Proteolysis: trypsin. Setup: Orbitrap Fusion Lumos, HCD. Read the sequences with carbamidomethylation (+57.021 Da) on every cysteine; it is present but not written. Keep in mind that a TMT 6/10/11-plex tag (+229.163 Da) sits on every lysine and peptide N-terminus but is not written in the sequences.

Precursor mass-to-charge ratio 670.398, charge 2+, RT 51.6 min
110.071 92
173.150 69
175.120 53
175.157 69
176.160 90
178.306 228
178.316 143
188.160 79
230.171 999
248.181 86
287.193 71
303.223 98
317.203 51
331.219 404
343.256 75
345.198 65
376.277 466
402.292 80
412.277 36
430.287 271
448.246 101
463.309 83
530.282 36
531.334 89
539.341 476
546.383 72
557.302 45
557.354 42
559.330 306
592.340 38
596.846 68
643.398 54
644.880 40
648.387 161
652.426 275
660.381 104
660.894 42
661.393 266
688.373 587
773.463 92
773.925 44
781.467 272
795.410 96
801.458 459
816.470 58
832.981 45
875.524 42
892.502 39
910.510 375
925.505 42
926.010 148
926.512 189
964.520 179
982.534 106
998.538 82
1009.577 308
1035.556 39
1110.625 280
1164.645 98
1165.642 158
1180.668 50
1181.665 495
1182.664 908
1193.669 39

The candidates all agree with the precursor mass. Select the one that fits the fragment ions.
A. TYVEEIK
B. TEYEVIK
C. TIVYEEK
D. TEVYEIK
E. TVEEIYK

Answer: E
Matches among the b and y ions: 4 for A, 4 for B, 4 for C, 6 for D and 12 for E.

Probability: 0.99
Identified fragments: whole tag at 230.171; a1+ at 303.223; b1+ at 331.219; y1+ at 376.277; a2+ at 402.292; b2-H2O+ at 412.277; b2+ at 430.287; a3+ at 531.334; y2+ at 539.341; b3+ at 559.330; y3+ at 652.426; a4+ at 660.381; precursor-H2O++ at 661.393; b4+ at 688.373; a5+ at 773.463; y4+ at 781.467; b5+ at 801.458; y5-H2O+ at 892.502; y5+ at 910.510; b6+ at 964.520; y6+ at 1009.577